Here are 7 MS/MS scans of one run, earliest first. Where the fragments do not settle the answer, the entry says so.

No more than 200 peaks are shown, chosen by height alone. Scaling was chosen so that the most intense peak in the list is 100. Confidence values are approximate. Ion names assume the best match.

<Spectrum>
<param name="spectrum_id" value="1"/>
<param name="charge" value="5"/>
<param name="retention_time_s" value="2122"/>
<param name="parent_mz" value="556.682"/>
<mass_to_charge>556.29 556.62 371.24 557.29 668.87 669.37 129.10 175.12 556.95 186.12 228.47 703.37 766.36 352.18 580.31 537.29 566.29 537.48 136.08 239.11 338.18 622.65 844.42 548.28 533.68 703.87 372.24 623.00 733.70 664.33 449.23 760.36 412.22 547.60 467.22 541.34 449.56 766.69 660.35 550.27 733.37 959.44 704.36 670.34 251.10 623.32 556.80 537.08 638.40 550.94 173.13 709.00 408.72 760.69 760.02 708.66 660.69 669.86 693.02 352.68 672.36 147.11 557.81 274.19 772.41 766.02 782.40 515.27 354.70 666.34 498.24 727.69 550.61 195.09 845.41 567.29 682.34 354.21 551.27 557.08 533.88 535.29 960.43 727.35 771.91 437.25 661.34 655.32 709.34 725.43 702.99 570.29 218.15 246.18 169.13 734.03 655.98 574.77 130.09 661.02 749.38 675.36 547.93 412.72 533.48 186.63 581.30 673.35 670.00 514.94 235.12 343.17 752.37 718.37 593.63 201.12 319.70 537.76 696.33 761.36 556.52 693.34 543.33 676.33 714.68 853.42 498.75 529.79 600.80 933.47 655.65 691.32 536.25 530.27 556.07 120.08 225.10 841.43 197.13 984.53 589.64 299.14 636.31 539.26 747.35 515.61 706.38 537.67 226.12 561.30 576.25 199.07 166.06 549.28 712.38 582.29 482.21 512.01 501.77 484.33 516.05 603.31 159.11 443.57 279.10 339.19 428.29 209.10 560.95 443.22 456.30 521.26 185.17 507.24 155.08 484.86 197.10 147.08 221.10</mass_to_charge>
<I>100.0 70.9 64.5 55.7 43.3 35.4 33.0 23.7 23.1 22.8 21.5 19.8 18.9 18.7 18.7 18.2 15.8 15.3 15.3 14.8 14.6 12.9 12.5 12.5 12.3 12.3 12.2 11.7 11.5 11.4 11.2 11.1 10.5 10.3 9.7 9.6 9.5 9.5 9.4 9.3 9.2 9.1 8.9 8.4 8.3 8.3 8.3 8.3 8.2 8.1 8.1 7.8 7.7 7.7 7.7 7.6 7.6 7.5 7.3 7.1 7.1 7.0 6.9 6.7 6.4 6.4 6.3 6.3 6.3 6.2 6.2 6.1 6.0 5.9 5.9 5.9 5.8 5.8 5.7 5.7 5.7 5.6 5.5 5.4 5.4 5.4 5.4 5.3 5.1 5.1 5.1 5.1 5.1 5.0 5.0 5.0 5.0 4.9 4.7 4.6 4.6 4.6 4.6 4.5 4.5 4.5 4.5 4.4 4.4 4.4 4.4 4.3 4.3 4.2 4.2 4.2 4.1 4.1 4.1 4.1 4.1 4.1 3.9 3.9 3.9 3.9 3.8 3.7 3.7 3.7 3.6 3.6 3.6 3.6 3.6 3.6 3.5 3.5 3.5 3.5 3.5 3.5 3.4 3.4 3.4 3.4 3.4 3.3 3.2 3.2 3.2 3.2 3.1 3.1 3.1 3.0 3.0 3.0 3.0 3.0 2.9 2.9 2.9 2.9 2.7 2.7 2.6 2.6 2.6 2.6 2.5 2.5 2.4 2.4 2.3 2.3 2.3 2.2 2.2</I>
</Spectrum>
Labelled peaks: 371.24 y3; 668.87 y12++; 669.37 y12++ iso1; 175.12 y1; 186.12 y3++; 352.18 b6++; 537.29 p-H3PO4^5 iso1; 566.29 b5; 537.48 p-H3PO4^5 iso2; 239.11 b2; 338.18 b3; 548.28 b5-H2O; 372.24 y3 iso1; 547.60 y14+++; 541.34 y5; 660.35 y12-NH3++; 537.08 p-H3PO4^5; 638.40 y6; 173.13 int TV-CO; 408.72 b7++; 693.02 y18+++; 352.68 b6++ iso1; 274.19 y2; 772.41 y14-H3PO4++ iso1; 766.02 b20+++; 354.70 y7-NH3++; 567.29 b5 iso1; 354.21 y3-NH3; 771.91 y14-H3PO4++; 437.25 b4; 655.32 y17+++; 725.43 y7; 570.29 b10++; 169.13 int PV-CO; 655.98 y17+++ iso2; 547.93 y14+++ iso1; 186.63 y3++ iso1; 673.35 b12-H3PO4++; 343.17 b6-H2O++; 752.37 y13++; 201.12 int TV; 319.70 y6++; 714.68 b18+++; 655.65 y17+++ iso1; 225.10 int SH; 197.13 int PV; 984.53 b9-H2O; 226.12 int PQ; 561.30 b10-H2O++; 549.28 b5-H2O iso1; 501.77 b9++; 484.33 y4; 339.19 b3 iso1; 155.08 int PG; 197.10 int SH-CO; 221.10 b2-H2O
Ranked matches:
1) HTVVEHLVSHHS(ph)PQRTESPGIPVR (0.95)
Stretches of unproven order: H1-T2, V8-S9, P13-E17

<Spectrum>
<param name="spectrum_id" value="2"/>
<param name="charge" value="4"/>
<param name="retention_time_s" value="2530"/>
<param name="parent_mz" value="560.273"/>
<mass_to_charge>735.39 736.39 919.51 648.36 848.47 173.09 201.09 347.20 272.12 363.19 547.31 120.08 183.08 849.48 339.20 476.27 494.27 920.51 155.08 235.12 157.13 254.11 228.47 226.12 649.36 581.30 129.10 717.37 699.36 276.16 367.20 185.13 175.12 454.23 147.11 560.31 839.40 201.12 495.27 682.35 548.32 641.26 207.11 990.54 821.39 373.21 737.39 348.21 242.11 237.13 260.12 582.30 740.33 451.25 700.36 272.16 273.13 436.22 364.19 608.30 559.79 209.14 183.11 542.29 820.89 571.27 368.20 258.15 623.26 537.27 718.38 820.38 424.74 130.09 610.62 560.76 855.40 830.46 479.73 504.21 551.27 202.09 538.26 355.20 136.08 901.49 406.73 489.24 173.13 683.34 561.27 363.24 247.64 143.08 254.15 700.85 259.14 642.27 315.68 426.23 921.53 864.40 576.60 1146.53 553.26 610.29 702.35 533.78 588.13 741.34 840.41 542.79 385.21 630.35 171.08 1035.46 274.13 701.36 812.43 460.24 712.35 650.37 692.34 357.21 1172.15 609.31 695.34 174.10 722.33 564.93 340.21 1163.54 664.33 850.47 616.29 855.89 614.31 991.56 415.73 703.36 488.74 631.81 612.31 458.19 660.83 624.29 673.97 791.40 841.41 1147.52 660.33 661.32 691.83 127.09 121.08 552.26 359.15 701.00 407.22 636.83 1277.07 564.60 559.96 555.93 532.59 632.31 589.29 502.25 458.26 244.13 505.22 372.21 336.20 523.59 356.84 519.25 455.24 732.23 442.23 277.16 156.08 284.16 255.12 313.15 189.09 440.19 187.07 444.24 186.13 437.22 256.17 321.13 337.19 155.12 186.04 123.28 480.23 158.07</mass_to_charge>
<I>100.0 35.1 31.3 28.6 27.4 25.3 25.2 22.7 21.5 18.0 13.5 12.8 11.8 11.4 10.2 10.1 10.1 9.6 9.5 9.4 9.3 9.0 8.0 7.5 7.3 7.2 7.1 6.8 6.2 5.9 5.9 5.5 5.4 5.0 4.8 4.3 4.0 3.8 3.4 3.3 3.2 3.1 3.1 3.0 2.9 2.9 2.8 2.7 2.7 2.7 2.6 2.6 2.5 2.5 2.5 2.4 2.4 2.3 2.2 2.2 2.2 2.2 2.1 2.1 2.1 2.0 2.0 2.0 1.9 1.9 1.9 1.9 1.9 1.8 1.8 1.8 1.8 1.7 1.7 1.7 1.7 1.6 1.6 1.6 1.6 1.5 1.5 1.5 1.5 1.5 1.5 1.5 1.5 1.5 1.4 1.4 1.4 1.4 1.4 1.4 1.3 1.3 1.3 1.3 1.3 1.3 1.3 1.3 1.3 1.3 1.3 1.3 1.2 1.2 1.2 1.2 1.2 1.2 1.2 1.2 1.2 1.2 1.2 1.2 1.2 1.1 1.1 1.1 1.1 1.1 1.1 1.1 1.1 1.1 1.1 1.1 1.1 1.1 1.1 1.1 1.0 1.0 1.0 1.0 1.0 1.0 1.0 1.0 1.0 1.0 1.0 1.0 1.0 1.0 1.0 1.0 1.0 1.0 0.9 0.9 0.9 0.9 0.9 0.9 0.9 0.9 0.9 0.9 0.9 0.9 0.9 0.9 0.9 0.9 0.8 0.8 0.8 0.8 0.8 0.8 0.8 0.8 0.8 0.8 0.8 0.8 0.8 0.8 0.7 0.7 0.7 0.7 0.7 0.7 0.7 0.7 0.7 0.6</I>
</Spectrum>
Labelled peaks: 347.20 y3; 120.08 imm(F); 494.27 y4; 235.12 b2; 581.30 y5; 175.12 y1; 839.40 b8; 495.27 y4 iso1; 641.26 b6; 821.39 b8-H2O; 348.21 y3 iso1; 740.33 b7; 623.26 b6-H2O; 820.38 b16-H2O++; 479.73 b9-H2O++; 247.64 y4++; 259.14 y2-NH3; 642.27 b6 iso1; 864.40 b17-NH3++; 1146.53 y11-NH3; 553.26 b16+++; 741.34 b7 iso1; 722.33 b7-H2O; 1163.54 y11; 488.74 b9++; 631.81 y12++; 1147.52 y11-NH3 iso1; 691.83 y13-NH3++; 121.08 imm(F) iso1; 632.31 y12++ iso1; 480.23 b9-H2O++ iso1
Ranked matches:
1) HPGSFDVVHVKDANGN(-nh3)SFATR (0.35)
2) HPGSFDVVHVKDAN(-nh3)GNSFATR (0.35)
Too few site-determining ions to place the modification firmly.

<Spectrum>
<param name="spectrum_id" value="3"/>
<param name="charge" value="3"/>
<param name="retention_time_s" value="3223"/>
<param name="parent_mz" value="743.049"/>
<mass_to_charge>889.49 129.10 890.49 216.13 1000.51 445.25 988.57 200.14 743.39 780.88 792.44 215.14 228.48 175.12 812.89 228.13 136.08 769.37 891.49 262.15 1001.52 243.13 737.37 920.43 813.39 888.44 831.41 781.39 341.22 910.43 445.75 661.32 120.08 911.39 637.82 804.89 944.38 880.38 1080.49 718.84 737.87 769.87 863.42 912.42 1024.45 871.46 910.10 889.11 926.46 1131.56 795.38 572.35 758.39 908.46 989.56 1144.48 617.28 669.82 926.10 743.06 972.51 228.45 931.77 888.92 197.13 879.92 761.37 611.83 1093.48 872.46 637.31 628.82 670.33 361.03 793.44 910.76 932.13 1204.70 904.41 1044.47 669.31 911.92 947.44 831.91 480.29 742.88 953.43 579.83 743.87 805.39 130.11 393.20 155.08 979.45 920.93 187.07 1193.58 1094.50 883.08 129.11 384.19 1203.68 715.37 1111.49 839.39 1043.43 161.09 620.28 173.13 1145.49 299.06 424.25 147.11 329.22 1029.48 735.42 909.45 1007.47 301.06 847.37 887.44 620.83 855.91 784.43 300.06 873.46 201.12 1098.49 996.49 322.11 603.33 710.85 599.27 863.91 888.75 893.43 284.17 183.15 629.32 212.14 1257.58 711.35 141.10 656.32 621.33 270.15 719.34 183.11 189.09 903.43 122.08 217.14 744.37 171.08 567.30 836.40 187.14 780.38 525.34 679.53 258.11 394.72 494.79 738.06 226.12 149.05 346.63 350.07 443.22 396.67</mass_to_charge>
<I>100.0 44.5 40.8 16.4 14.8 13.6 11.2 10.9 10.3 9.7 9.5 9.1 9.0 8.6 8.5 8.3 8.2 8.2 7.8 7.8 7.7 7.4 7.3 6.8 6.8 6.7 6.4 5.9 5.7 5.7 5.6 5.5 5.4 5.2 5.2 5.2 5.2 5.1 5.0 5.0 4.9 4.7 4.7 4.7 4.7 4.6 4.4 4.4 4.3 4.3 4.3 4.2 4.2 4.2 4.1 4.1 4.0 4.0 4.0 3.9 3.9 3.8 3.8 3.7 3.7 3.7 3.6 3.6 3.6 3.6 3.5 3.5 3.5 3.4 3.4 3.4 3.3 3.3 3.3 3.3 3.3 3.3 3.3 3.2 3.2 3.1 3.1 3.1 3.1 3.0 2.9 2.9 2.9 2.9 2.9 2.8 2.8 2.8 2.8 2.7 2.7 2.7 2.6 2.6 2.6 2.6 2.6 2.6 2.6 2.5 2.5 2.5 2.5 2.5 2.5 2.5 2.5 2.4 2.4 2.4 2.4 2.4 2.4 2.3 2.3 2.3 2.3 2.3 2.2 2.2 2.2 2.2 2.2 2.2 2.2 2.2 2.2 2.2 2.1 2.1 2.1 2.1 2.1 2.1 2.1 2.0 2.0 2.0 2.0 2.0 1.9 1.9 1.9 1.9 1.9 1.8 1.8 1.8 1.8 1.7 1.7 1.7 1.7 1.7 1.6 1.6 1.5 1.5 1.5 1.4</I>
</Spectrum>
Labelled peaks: 889.49 y8; 890.49 y8 iso1; 445.25 y8++; 988.57 y9; 792.44 y7; 175.12 y1; 136.08 imm(Y); 891.49 y8 iso2; 737.37 p-NH3+++; 341.22 int LQV; 445.75 y8++ iso1; 661.32 b12-NH3++; 1024.45 b9; 572.35 y5; 617.28 b6-H3PO4; 669.82 b12++; 1093.48 b10-H2O; 670.33 b12++ iso1; 793.44 y7 iso1; 129.11 imm(R); 1203.68 y11; 1111.49 b10; 620.28 b11++; 329.22 int LSK; 735.42 y6; 847.37 b8-CH4SO; 525.34 int PVLSK; 494.79 y9++
Ranked matches:
1) KM(ox)ANSS(ph)PVLSKVPGYGLQVR (0.60)
2) KM(ox)ANS(ph)SPVLSKVPGYGLQVR (0.25)
Too few site-determining ions to place the modification firmly.

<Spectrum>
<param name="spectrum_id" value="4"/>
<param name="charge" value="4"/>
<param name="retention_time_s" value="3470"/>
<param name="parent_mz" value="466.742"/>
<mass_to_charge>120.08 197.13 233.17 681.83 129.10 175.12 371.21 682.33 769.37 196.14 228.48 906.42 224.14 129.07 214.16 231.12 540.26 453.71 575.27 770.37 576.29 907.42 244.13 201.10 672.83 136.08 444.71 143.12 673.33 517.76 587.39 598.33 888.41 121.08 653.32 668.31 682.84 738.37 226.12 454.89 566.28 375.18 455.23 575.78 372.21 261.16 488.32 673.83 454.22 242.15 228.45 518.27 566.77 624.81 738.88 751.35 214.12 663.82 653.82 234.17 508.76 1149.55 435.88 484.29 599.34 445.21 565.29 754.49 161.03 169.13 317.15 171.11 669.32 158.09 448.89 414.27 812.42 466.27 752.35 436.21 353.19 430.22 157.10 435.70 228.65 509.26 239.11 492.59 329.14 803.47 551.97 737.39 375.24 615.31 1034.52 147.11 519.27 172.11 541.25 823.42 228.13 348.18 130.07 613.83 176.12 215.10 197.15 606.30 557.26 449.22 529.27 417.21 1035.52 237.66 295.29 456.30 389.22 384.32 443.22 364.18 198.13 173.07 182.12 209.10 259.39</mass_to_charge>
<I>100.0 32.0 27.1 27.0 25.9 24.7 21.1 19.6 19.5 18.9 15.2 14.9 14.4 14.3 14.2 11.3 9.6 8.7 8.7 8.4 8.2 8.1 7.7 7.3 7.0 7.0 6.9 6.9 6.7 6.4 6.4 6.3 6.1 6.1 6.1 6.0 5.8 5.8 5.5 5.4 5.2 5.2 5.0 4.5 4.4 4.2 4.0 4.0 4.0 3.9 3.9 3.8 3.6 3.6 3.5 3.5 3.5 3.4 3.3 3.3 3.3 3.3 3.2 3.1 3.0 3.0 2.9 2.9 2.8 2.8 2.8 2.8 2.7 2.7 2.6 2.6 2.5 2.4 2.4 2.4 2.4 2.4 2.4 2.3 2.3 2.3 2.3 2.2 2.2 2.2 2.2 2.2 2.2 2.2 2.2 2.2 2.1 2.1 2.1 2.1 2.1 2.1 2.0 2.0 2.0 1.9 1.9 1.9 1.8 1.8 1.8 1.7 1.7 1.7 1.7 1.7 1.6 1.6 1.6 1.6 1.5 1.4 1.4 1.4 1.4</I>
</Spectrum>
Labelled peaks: 120.08 imm(F); 233.17 int IF-CO; 681.83 y11++; 129.10 int GV-CO; 175.12 y1; 371.21 b3-H2O; 682.33 y11++ iso1; 769.37 y5; 906.42 y6; 224.14 b2-H2O; 214.16 a2; 540.26 y3; 453.71 y6++; 575.27 y8++; 770.37 y5 iso1; 907.42 y6 iso1; 244.13 int DK; 672.83 y11-H2O++; 444.71 y6-H2O++; 143.12 int LG-CO; 673.33 y11-H2O++ iso1; 517.76 y7++; 598.33 b6-H2O; 888.41 y6-H2O; 121.08 imm(F) iso1; 653.32 y10++; 668.31 y4; 682.84 y11++ iso2; 738.37 y12++; 454.89 y11+++; 566.28 y8-H2O++; 375.18 y2-H2O; 455.23 y11+++ iso1; 575.78 y8++ iso1; 261.16 int IF; 673.83 y11-H2O++ iso2; 454.22 y6++ iso1; 242.15 b2; 566.77 y8-H2O++ iso1; 624.81 y9++; 738.88 y12++ iso1; 751.35 y5-H2O; 214.12 int GGV; 653.82 y10++ iso1; 234.17 int IF-CO iso1; 508.76 y7-H2O++; 1149.55 y8; 435.88 y10+++; 484.29 b4-H2O; 599.34 b6-H2O iso1; 445.21 y6-H2O++ iso1; 171.11 int LG; 669.32 y4 iso1; 158.09 y1-NH3; 812.42 b8-H2O; 752.35 y5-H2O iso1; 157.10 int GV; 509.26 y7-NH3++; 239.11 int HT; 492.59 y12+++; 329.14 int GGVD; 1034.52 y7; 228.13 int LGG; 176.12 y1 iso1; 215.10 int VD; 389.22 b3
Ranked matches:
1) QIFLGGVDKHTQFW(diox)R (0.90)
Stretches of unproven order: Q1-I2, F13-W14

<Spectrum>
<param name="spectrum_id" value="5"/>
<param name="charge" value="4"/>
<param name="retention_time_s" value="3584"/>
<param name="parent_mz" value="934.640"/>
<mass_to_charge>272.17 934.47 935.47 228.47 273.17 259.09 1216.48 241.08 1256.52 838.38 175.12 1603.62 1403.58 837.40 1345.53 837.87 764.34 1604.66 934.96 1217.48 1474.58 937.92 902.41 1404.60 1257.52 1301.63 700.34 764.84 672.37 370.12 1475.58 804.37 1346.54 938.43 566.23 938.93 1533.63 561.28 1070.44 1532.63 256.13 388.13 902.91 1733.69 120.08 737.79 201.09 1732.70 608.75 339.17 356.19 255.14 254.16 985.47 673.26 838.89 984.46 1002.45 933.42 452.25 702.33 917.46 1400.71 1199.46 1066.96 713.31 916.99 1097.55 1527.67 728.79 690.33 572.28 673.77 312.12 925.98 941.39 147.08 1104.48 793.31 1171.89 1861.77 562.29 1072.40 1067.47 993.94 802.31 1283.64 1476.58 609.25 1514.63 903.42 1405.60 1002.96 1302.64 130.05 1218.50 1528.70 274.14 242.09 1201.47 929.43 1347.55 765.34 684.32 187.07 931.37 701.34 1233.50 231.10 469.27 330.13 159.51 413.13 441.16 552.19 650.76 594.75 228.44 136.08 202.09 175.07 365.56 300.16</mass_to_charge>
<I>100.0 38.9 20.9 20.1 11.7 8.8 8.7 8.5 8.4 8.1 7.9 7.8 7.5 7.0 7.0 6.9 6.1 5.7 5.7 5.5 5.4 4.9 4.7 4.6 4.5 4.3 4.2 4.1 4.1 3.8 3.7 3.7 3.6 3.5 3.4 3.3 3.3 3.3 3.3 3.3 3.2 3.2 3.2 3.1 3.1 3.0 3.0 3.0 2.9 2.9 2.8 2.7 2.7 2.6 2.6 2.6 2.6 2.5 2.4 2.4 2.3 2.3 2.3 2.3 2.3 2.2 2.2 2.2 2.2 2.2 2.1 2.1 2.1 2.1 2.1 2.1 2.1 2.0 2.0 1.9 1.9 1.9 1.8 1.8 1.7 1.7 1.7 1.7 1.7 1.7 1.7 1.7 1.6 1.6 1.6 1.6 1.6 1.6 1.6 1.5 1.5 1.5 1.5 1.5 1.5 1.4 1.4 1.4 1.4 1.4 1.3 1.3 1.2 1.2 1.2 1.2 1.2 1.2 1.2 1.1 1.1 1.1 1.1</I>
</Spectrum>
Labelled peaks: nothing assigned
Ranked matches: no peptide assigned

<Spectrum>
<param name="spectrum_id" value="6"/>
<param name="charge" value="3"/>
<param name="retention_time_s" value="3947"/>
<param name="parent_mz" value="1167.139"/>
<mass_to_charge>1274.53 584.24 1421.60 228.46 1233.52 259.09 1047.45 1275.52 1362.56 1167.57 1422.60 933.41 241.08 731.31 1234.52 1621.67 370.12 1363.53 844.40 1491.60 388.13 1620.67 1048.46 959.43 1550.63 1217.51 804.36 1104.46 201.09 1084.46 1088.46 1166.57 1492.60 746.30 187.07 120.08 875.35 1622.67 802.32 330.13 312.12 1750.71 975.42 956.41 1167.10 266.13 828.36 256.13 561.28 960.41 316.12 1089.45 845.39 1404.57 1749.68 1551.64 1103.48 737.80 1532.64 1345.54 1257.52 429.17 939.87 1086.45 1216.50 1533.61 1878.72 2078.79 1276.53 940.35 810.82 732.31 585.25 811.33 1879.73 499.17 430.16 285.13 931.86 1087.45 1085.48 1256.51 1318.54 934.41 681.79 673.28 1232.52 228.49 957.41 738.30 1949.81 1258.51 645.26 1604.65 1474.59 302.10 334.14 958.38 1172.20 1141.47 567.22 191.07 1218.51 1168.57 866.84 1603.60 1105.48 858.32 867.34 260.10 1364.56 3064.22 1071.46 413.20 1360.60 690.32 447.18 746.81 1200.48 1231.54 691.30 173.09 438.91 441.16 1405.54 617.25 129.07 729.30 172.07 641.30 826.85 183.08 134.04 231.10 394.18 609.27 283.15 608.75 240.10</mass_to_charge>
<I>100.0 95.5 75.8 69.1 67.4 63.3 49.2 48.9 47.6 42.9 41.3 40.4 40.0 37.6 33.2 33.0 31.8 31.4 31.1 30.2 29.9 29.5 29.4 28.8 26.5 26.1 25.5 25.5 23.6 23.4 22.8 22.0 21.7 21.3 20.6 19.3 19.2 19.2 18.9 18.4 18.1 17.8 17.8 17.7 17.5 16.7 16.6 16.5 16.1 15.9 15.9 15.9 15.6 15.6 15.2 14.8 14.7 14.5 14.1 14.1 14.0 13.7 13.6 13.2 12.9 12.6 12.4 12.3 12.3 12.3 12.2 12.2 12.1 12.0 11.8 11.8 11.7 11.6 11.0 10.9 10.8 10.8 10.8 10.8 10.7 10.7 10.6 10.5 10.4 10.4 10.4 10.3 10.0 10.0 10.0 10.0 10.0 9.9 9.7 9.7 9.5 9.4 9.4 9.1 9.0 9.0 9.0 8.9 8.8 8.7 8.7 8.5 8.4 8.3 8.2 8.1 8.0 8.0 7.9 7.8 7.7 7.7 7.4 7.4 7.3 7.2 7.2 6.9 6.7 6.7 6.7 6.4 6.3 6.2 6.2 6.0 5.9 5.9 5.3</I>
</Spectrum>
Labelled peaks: 1274.53 y11; 584.24 y5; 1421.60 y12; 1233.52 b11; 259.09 int EE; 1047.45 b9; 1275.52 y11 iso1; 1362.56 b12; 1422.60 y12 iso1; 933.41 b8; 241.08 int EE-H2O; 731.31 y6; 1234.52 b11 iso1; 1621.67 y14; 370.12 int EEE-H2O; 844.40 y7; 1491.60 b13; 388.13 int EEE; 1620.67 b14; 959.43 y8; 1550.63 y13; 1217.51 y10; 804.36 b7; 1104.46 b10; 201.09 int EA; 1088.46 y9; 1492.60 b13 iso1; 746.30 b13++; 187.07 int GE; 120.08 imm(F); 875.35 b15++; 1622.67 y14 iso1; 802.32 b14-NH3++; 330.13 int EEA; 312.12 int EEA-H2O; 1750.71 y15; 266.13 int HQ; 256.13 b3-H2O; 561.28 b5; 1404.57 y12-NH3; 1749.68 b15; 1551.64 y13 iso1; 737.80 b13-NH3++; 1532.64 y13-H2O; 1345.54 b12-NH3; 1257.52 y11-NH3; 429.17 y4-H2O; 939.87 b16++; 1086.45 b10-H2O; 1216.50 b11-NH3; 1533.61 y13-NH3; 1878.72 b16; 2078.79 b18; 1276.53 y11 iso2; 810.82 b14++; 732.31 y6 iso1; 585.25 y5 iso1; 811.33 b14++ iso1; 1879.73 b16 iso1; 430.16 y4-NH3; 285.13 int FH; 931.86 y16-NH3++; 1087.45 b10-H2O iso1; 1256.51 y11-H2O; 934.41 b8 iso1; 681.79 b12++; 673.28 b12-NH3++; 738.30 b13-NH3++ iso1; 1258.51 y11-NH3 iso1; 1604.65 y14-NH3; 1474.59 b13-NH3; 302.10 y3-NH3; 334.14 int EFG; 567.22 y5-NH3; 191.07 y2; 1218.51 y10 iso1; 866.84 b15-NH3++; 1603.60 b14-NH3; 867.34 b15-NH3++ iso1; 260.10 int EE iso1; 413.20 int FHQ; 690.32 b6; 447.18 y4; 746.81 b13++ iso1; 1200.48 y10-NH3; 173.09 int EA-CO; 1405.54 y24++; 617.25 b11++; 172.07 int NG; 183.08 int EA-H2O; 134.04 y1; 231.10 int EE-CO; 394.18 int HQQ; 609.27 y10++; 608.75 b11-NH3++
Ranked matches:
1) SSVMRENENGEEEEEEAEFGEEDLFHQQGD (0.99)
Stretches of unproven order: S1-R5

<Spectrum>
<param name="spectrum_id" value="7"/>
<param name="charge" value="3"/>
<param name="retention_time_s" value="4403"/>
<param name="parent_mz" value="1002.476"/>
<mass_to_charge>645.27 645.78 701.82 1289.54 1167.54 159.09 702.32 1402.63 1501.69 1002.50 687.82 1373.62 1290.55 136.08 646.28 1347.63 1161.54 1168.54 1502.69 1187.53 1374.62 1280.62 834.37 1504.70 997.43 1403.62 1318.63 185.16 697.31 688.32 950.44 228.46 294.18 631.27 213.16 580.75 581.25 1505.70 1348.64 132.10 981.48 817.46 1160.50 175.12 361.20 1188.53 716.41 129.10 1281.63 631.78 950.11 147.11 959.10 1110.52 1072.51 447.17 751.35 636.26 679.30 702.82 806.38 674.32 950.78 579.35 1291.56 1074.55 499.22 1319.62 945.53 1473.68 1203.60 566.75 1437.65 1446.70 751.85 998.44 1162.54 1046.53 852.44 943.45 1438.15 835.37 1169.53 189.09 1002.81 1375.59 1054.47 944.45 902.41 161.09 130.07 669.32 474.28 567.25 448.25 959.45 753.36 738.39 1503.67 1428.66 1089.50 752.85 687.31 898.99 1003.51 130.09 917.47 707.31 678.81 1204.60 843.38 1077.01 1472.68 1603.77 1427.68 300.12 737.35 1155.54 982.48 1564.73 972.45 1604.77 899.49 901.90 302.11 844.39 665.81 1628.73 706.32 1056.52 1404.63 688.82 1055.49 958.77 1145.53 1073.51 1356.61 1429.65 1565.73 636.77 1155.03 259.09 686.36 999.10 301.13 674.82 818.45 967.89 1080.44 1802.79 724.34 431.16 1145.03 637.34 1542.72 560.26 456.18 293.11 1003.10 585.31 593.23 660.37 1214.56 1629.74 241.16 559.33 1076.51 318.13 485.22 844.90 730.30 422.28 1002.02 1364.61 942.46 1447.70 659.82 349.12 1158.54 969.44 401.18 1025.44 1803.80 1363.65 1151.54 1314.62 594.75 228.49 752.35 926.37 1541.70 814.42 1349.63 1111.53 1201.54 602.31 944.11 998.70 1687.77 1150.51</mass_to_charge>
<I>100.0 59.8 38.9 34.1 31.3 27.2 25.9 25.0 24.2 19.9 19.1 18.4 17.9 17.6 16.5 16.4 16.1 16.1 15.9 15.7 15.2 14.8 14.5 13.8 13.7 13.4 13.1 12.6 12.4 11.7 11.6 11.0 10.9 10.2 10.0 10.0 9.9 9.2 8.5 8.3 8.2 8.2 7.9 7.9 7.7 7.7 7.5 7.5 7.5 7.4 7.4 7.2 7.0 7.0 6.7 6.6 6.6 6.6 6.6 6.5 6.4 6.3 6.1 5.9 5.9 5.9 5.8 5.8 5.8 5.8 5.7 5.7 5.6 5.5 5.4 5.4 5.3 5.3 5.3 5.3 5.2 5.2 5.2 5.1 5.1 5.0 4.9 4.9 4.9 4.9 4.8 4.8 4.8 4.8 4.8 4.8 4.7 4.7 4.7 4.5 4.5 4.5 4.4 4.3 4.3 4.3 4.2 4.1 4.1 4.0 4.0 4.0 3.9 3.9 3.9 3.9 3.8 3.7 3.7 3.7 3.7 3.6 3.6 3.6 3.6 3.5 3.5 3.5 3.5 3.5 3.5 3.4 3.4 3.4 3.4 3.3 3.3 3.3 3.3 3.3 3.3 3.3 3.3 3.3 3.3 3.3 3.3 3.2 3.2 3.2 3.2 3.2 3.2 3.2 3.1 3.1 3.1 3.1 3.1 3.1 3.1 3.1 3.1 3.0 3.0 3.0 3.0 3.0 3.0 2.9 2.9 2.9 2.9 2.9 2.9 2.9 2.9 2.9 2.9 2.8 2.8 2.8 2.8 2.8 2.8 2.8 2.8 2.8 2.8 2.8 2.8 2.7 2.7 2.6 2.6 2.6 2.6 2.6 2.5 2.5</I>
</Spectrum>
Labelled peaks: nothing assigned
Ranked matches: not identified

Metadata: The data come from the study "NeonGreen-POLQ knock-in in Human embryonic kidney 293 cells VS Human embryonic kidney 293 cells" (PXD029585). Taxon: Homo sapiens. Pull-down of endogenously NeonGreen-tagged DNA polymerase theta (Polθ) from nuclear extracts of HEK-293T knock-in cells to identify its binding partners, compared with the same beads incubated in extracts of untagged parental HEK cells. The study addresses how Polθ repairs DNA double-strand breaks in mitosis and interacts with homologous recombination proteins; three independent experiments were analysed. Digestion was done with trypsin. MS2 spectra: HCD, acquired on Orbitrap Exploris 480.